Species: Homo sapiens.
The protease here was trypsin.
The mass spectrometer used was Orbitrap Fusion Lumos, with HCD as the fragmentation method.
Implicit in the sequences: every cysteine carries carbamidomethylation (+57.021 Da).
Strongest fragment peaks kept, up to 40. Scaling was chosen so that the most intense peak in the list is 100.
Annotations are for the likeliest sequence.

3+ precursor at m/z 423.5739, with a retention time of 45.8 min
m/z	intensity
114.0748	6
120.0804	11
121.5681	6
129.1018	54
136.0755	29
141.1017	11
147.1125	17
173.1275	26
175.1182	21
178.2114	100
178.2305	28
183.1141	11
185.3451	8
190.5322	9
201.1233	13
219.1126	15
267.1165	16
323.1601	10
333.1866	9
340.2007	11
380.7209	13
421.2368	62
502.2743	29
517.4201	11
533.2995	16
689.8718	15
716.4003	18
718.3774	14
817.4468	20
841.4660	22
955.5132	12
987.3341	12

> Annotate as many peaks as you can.
a2: 173.1275
y1: 175.1182
b2-18: 183.1141
b2: 201.1233
y6^2: 421.2368
y4: 502.2743
y6: 841.4660
y7: 955.5132

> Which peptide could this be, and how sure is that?
LSLNPK(gg)NVNR - high, 99%